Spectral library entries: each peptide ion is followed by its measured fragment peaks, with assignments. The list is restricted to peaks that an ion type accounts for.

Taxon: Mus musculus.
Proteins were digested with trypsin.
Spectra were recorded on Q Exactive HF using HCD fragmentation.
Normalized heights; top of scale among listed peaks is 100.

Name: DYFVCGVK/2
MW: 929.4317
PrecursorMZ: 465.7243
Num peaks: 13
120.081 77 imm(F)
129.102 86 y1-H2O
130.086 63 y1-NH3
136.076 35 imm(Y)
147.113 100 y1
246.181 4 y2
251.103 92 a2
260.106 3 internal VCG
279.097 11 b2
303.203 3 y3
406.213 21 y4
505.279 19 y5
652.349 44 y6
Confidence: almost certain

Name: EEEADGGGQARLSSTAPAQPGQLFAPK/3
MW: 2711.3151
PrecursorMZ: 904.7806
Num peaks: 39
101.071 10 imm(Q)
102.055 12 a1
129.103 6 y1-H2O
141.103 7 internal AP-CO
147.113 7 y1
169.097 11 internal AP
201.087 7 internal EA
231.098 11 a2
241.082 22 b2-H2O
244.093 6 internal ADG
244.166 23 y2
259.092 18 b2
283.141 6 internal QPG
297.156 30 internal PAQ
315.203 10 y3
370.124 16 b3-H2O
388.135 9 b3
429.247 11 y8(2+)
462.276 6 y4
541.733 5 b11-H2O(2+)
556.192 6 b5-H2O
575.360 6 y5
577.322 31 y11(2+)
612.840 6 y12(2+)
614.331 13 internal PGQLFA
735.832 5 b15-H2O(2+)
760.436 5 y7
857.488 100 y8
968.523 12 y9-NH3
1041.562 6 y21(2+)
1056.594 10 y10
1070.070 22 y22(2+)
1127.592 18 y23(2+)
1153.638 76 y11
1163.101 15 y24(2+)
1224.674 8 y12
1531.707 5 a16
1541.674 10 b16-H2O
1559.694 26 b16
Confidence: almost certain

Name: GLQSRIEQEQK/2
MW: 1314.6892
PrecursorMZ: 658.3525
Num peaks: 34
101.071 36 imm(Q)
102.055 14 imm(E)
129.102 60 y1-H2O
130.086 34 y1-NH3
143.118 37 a2
147.113 53 y1
171.113 18 b2
257.162 23 y2-H2O
258.143 38 y2-NH3
275.172 28 y2
299.171 5 b3
369.179 4 b4-NH3
386.204 14 b4
404.216 5 y3
515.246 4 y4-NH3
521.268 6 b9(2+)
532.276 6 y4
542.308 7 b5
573.302 7 y9(2+)
649.339 18 precursor-H2O(2+)
649.842 71 precursor-NH3(2+)
655.392 5 b6
661.312 5 y5
774.392 5 y6
784.434 50 b7
884.502 4 a8
912.493 39 b8
1000.495 14 y8-NH3
1017.536 15 y8
1041.535 100 b9
1141.602 6 a10
1142.601 8 a10+i
1145.584 5 y9
1169.584 51 b10
Confidence: almost certain